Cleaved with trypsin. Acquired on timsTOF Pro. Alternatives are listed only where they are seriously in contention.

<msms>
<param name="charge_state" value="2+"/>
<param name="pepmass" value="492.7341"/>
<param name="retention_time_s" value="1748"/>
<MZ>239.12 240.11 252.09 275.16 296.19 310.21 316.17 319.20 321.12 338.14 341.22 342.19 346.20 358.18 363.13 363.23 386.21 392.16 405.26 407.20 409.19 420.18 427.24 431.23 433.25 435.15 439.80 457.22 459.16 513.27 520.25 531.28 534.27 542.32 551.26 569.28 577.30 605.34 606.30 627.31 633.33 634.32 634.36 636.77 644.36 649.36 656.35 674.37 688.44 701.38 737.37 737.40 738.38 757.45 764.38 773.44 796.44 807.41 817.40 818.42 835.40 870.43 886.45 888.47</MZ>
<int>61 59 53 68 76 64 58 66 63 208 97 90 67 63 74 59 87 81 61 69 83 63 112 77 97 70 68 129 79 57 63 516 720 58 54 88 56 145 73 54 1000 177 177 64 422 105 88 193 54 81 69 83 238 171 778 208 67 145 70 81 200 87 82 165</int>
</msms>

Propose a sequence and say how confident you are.
AEHPVVMAM
Assignment confidence: 99%

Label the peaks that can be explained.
{"457.22": "y8(2+)", "338.14": "b3", "534.27": "b5", "633.33": "b6", "764.38": "b7", "835.40": "b8", "817.40": "b8-H2O", "605.34": "a6", "807.41": "a8", "433.25": "int(HPVV)"}

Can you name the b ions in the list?
b3, b5, b6, b7 and b8.

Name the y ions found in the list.
y8.

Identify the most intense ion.
The ion observed at m/z 633.33 is b6. It represents the first 6 residues (AEHPVV), charge 1+.

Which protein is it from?
Membrane alanine aminopeptidase (CCNA_01202, A0A0H3C5Y0), residues 354 to 362.